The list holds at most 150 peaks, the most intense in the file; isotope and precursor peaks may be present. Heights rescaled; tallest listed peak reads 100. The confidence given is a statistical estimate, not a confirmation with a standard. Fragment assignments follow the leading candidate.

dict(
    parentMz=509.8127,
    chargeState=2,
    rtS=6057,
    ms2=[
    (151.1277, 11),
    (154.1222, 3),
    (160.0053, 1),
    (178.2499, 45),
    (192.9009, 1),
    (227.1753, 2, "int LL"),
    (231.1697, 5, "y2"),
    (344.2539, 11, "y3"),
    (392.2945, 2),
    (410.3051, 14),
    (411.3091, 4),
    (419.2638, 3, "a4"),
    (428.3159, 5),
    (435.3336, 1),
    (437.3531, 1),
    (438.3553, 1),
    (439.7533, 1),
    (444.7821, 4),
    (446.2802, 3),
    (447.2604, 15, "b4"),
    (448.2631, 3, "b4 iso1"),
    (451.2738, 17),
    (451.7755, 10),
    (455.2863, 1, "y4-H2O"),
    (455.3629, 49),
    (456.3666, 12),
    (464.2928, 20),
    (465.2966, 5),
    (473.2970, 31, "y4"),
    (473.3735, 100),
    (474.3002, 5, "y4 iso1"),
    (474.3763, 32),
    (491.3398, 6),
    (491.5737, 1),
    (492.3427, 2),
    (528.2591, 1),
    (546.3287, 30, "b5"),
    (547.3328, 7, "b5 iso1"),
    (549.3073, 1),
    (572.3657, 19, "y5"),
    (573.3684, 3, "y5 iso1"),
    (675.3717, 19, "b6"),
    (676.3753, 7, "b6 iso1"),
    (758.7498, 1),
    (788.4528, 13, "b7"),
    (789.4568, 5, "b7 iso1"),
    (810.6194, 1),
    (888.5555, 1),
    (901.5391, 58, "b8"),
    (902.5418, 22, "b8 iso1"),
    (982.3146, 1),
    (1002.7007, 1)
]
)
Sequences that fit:
1. YLGIVELLV - very strong, 99%
Modifications: none | Formula: C50H83N9O13 | Mass error: -0.2 ppm | Explained intensity: 42% | Species: Homo sapiens | Neutral mass: 1017.611 Da

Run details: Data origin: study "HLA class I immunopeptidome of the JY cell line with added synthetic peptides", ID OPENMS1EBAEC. Organism(s): Homo sapiens. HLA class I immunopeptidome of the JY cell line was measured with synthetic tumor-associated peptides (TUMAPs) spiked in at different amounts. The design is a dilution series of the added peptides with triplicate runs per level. The sample: strain: JY cell line. Data were acquired on peptides that had not been treated with a protease. The spectra were recorded with CID fragmentation.